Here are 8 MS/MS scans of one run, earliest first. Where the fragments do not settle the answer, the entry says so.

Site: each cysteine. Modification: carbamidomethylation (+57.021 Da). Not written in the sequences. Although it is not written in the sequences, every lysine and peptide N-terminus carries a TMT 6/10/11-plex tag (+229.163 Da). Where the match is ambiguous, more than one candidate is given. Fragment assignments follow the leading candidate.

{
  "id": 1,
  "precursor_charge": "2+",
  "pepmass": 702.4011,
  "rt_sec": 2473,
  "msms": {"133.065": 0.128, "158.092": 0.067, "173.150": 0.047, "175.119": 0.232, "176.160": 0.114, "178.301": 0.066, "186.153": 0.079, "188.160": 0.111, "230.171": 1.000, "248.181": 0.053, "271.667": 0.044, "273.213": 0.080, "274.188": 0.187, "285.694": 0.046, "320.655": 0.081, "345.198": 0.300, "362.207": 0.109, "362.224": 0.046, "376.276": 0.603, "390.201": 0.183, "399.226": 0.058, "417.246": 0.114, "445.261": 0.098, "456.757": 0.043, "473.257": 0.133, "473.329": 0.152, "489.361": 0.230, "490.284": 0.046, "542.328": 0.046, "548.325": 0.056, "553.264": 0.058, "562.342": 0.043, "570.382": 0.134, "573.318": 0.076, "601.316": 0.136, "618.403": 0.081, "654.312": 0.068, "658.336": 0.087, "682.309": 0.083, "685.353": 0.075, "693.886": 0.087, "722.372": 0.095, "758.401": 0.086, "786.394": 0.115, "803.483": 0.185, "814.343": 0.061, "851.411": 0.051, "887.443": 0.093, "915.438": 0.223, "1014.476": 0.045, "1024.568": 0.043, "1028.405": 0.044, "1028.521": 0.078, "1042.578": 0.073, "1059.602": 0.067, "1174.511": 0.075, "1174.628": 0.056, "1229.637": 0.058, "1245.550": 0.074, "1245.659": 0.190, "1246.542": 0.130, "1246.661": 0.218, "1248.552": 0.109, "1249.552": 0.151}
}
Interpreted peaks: y1 +K = 376.276; y2 +L = 489.361; y3 +E = 618.403; y5 +GQ = 803.483; y7 +QQ = 1059.602; b1 +D = 345.198; b2 +Q = 473.257; b3 +Q = 601.316; b4 +G = 658.336; b5 +Q = 786.394; b6 +E = 915.438; b7 +L = 1028.521; y7-NH3 = 1042.578; a2 = 445.261; a3 = 573.318; a5 = 758.401; a6 = 887.443; precursor-NH3²⁺ = 693.886; intact tag = 230.171
What it could be:
* DQQGQELK, almost certain, 99%
Modifications: only the fixed ones | Elemental formula: C54[13C]8H104N14[15N]2O20 | Theoretical neutral mass: 1402.7822 Da | Precursor mass error: +3.9 ppm | Stretches of unproven order: none
Looks chimeric with: CYECGEK (2+, m/z 702.34): b2 = 553.264; y3 = 562.342; b3 = 682.309; y4 = 722.372; y5 = 851.411; y6 = 1014.476; b6 = 1028.405

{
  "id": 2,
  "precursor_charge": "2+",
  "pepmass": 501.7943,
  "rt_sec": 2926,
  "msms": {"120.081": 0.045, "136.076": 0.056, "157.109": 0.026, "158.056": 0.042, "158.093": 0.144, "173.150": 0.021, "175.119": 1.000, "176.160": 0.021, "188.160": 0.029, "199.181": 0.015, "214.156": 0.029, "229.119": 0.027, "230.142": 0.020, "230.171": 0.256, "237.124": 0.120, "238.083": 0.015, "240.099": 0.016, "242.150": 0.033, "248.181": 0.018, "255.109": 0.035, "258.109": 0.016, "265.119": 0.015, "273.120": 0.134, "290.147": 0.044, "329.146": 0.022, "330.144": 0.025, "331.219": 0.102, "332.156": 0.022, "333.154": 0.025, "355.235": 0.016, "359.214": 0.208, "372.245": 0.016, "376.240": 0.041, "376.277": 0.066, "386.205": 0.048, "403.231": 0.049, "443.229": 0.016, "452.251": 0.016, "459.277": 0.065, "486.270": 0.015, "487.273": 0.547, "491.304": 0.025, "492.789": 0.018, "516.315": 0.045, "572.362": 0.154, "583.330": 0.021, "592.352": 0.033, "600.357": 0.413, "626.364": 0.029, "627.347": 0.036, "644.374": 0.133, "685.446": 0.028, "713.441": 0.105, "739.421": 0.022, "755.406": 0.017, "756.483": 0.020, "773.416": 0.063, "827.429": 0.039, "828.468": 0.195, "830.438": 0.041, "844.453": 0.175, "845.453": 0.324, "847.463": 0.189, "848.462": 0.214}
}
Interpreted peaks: y1 +R = 175.119; y2 +D = 290.147; y3 +L = 403.231; y4 +L = 516.315; y6 +AG = 644.374; b1 +E = 359.214; b3 +AG = 487.273; b4 +L = 600.357; b5 +L = 713.441; b6 +D = 828.468; y1-H2O = 157.109; y1-NH3 = 158.093; y2-NH3 = 273.120; y3-NH3 = 386.205; y6-H2O = 626.364; y6-NH3 = 627.347; a1 = 331.219; a3 = 459.277; a4 = 572.362; a5 = 685.446; precursor-H2O²⁺ = 492.789; internal LD = 229.119; internal AGL = 242.150; internal AGLL = 355.235; intact tag = 230.171
What it could be:
* EAGLLDR, more likely than not, 70%

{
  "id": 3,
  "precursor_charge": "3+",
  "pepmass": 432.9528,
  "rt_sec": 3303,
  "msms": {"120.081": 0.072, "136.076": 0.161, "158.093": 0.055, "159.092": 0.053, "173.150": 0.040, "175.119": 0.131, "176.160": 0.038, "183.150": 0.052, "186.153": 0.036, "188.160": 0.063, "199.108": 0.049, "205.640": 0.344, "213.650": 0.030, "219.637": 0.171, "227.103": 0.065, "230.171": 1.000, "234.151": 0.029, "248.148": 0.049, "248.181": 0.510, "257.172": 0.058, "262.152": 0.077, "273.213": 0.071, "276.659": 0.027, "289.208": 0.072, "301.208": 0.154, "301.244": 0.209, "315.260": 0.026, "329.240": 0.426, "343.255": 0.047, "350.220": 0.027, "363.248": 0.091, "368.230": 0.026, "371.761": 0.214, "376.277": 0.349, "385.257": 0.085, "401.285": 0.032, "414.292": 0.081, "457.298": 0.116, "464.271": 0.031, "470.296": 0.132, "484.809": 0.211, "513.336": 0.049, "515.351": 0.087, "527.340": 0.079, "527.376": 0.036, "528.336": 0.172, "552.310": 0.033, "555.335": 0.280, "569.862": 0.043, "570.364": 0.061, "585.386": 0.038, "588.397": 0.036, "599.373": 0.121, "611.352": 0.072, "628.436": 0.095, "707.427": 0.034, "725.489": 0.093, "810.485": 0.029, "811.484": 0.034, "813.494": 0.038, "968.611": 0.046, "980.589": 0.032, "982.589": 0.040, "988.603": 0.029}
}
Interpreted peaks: y1 +K = 376.277; y4²⁺ +PLR = 371.761; y6 +PE = 968.611; y6²⁺ = 484.809; b1 +V = 329.240; b3 +PE = 555.335; y2-NH3 = 515.351; y3-NH3 = 628.436; y4-NH3 = 725.489; y4-NH3²⁺ = 363.248; a1 = 301.244; a3 = 527.340; intact tag = 230.171
What it could be:
* VPEPLRK, more likely than not, 70%

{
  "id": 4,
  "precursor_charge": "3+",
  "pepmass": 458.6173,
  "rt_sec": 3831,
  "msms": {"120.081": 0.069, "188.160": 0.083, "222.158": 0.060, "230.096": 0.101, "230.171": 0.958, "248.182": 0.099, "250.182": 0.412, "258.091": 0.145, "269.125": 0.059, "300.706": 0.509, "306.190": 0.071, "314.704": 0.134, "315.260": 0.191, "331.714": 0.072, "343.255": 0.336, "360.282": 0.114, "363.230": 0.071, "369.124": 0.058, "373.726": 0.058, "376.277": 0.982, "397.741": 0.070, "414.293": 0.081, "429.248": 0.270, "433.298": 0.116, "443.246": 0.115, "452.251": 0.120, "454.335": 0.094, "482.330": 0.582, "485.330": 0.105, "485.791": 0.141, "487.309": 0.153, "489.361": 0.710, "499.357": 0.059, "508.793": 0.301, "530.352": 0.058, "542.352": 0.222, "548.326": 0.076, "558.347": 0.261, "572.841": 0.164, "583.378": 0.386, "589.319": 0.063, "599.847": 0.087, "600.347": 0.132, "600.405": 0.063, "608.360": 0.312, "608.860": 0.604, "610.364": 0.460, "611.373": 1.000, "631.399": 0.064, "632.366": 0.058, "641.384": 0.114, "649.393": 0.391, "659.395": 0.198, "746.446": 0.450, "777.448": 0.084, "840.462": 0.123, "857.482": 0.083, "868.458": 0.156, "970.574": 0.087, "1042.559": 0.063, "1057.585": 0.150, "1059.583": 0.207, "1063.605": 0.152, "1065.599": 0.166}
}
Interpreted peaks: y1 +K = 376.277; y2 +L = 489.361; y3 +C = 649.393; y4 +P = 746.446; y4²⁺ = 373.726; b1 +I = 343.255; b2 +R = 499.357; b2²⁺ = 250.182; b3²⁺ +E = 314.704; b4²⁺ +P = 363.230; b5²⁺ +C = 443.246; y3-NH3 = 632.366; y5-H2O = 857.482; b2-NH3 = 482.330; b3-NH3 = 611.373; b3-NH3²⁺ = 306.190; b5-NH3 = 868.458; a1 = 315.260; a3 = 600.405; internal PC-CO = 230.096; internal PC = 258.091; intact tag = 230.171
What it could be:
* IREPCLK, almost certain, 99%
Modifications: only the fixed ones | Elemental formula: C55[13C]8H110N14[15N]2O15S | Theoretical neutral mass: 1372.8266 Da | Precursor mass error: +2.5 ppm | Stretches of unproven order: none

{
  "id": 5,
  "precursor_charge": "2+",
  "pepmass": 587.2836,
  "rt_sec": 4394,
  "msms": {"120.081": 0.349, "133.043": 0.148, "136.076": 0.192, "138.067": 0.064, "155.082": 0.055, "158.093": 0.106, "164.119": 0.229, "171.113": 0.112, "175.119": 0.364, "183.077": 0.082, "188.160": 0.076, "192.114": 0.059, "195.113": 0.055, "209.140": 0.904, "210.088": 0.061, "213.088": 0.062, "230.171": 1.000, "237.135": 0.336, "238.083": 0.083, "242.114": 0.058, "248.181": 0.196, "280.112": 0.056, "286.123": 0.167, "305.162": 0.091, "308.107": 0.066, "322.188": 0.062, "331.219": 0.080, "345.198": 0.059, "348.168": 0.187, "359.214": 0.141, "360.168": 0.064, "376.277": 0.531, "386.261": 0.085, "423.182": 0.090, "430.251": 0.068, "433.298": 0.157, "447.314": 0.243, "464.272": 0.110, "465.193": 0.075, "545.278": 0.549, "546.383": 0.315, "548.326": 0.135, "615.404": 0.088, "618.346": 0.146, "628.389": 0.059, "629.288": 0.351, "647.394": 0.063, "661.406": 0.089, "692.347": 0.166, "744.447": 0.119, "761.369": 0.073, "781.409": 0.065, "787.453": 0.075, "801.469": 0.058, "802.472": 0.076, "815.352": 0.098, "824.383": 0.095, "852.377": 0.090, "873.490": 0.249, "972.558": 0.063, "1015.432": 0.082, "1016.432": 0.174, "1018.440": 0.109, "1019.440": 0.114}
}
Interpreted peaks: y1 +R = 175.119; y2 +F = 322.188; y4 +FC = 629.288; y6 +AD = 815.352; b1 +E = 359.214; b2 +A = 430.251; b3 +D = 545.278; b4 +F = 692.347; b5 +C = 852.377; y1-NH3 = 158.093; y2-NH3 = 305.162; y3-NH3 = 465.193; a1 = 331.219; a5 = 824.383; Imm-F = 120.081; Imm-C(cam) = 133.043; intact tag = 230.171
What it could be:
* EADFCFR, almost certain, 99%
Modifications: only the fixed ones | Elemental formula: C49[13C]4H77N12[15N]O15S | Theoretical neutral mass: 1172.5487 Da | Precursor mass error: +3.3 ppm | Stretches of unproven order: none

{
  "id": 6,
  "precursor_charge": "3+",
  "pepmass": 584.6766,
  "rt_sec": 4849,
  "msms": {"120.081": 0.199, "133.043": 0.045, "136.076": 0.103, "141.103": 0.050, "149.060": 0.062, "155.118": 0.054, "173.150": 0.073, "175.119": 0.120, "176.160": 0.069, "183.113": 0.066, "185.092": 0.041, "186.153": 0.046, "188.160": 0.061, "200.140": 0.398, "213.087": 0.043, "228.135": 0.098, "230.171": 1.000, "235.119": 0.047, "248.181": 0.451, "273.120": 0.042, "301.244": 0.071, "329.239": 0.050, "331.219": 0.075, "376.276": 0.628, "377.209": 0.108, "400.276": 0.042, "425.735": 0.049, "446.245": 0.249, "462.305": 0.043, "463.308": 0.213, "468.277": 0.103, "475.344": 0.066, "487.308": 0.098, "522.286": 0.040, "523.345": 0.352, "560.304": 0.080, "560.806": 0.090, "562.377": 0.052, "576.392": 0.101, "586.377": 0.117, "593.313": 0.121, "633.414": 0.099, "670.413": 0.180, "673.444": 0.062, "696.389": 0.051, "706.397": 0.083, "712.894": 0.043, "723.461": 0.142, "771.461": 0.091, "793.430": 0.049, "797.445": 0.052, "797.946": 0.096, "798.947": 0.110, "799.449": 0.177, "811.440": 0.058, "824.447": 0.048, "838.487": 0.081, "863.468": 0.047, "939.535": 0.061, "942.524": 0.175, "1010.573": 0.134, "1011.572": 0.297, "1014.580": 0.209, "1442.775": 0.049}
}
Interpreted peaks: y1 +K = 376.276; y2 +V = 475.344; y3 +S = 562.377; y4 +A = 633.414; y6 +DD = 863.468; b1 +V = 329.239; b2 +A = 400.276; b3 +S = 487.308; b4 +V = 586.377; b8²⁺ = 560.304; a1 = 301.244; Imm-F = 120.081; intact tag = 230.171; b8²⁺ isotope = 560.806
What it could be:
* VASVFRDDASVK, almost certain, 99%
Modifications: only the fixed ones | Elemental formula: C72[13C]8H132N18[15N]2O23 | Theoretical neutral mass: 1750.9983 Da | Precursor mass error: +5.5 ppm | Stretches of unproven order: F5-R6

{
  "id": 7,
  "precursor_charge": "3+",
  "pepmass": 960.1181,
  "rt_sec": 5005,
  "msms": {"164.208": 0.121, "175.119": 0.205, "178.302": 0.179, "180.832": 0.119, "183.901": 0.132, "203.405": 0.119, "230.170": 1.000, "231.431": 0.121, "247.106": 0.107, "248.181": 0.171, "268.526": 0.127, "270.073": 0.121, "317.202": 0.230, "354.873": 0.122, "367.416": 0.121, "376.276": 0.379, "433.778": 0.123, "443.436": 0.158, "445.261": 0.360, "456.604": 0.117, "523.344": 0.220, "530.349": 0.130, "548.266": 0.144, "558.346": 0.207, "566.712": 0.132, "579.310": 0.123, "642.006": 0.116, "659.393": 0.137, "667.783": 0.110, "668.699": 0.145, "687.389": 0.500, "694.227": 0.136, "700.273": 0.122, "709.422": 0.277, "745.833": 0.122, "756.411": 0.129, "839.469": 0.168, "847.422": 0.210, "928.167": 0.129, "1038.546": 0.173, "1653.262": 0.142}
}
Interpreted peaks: y1 +K = 376.276; y2 +F = 523.344; y3 +W = 709.422; y6 +AEE = 1038.546; b1 +S = 317.202; b2 +Q = 445.261; b3 +L = 558.346; b4 +E = 687.389; b5 +C = 847.422; a3 = 530.349; a4 = 659.393; intact tag = 230.170
What it could be:
* SQLECHSDQNM[+15.9949]HQAEEWFK, almost certain, 99%
Modifications: oxidation on M11 | Elemental formula: C117[13C]8H186N32[15N]2O40S2 | Theoretical neutral mass: 2877.3216 Da | Precursor mass error: +3.8 ppm | Stretches of unproven order: H6-Q13, A14-E16

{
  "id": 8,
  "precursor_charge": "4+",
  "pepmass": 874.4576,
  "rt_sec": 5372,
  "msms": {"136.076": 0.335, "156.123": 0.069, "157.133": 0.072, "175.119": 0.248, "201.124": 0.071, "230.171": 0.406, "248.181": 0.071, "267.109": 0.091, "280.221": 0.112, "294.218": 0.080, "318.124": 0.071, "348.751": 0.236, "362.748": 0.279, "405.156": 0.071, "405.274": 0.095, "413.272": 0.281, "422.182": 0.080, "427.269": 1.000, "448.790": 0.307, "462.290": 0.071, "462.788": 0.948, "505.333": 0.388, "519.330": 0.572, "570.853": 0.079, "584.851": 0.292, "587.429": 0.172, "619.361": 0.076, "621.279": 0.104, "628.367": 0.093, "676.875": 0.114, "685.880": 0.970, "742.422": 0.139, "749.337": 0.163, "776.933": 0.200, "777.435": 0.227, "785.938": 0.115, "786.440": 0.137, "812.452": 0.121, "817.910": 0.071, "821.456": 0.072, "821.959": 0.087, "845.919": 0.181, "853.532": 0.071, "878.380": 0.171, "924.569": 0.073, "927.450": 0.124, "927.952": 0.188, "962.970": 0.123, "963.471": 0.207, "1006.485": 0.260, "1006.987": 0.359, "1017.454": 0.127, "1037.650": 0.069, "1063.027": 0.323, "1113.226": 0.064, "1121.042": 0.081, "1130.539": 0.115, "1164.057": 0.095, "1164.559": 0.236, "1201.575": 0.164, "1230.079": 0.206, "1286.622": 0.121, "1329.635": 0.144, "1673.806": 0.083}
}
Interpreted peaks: y1 +R = 175.119; y3 +SC = 422.182; y5 +AQ = 621.279; y6 +Q = 749.337; y7 +E = 878.380; y15²⁺ = 845.919; y16²⁺ +Y = 927.450; y17²⁺ +A = 962.970; y18²⁺ +S = 1006.485; y19²⁺ +L = 1063.027; y21²⁺ +SD = 1164.057; b1 +K = 587.429; b1²⁺ = 294.218; b2²⁺ +H = 362.748; b3 +E = 853.532; b3²⁺ = 427.269; b4 +A = 924.569; b4²⁺ = 462.788; b5 +L = 1037.650; b5²⁺ = 519.330; b6²⁺ +M = 584.851; b7²⁺ +S = 628.367; b8²⁺ +D = 685.880; b9²⁺ +L = 742.422; b10²⁺ +S = 785.938; b11²⁺ +A = 821.456; y2-NH3 = 318.124; y3-NH3 = 405.156; y4-NH3²⁺ = 267.109; y8-NH3 = 1017.454; y9-NH3 = 1130.539; y10-NH3 = 1201.575; y11-NH3 = 1329.635; y15-NH3 = 1673.806; b7-H2O²⁺ = 619.361; b8-H2O²⁺ = 676.875; b10-H2O²⁺ = 776.933; b11-H2O²⁺ = 812.452; internal LS = 201.124; Imm-Y = 136.076; intact tag = 230.171; b10-H2O²⁺ isotope = 777.435; b10²⁺ isotope = 786.440; b11²⁺ isotope = 821.959; y16²⁺ isotope = 927.952; y17²⁺ isotope = 963.471; y18²⁺ isotope = 1006.987; y21²⁺ isotope = 1164.559
What it could be:
* KHEALMSDLSAYGSSIQALREQAQSCR, almost certain, 99%
Modifications: only the fixed ones | Elemental formula: C141[13C]8H246N42[15N]2O48S2 | Theoretical neutral mass: 3493.7812 Da | Precursor mass error: +5.8 ppm | Stretches of unproven order: G13-R20, A23-Q24, S25-C26

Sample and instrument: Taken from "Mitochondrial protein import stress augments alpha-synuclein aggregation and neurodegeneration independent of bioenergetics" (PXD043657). Sampled organism(s): Mus musculus. The protease here was trypsin. MS instrument: Orbitrap Fusion Lumos.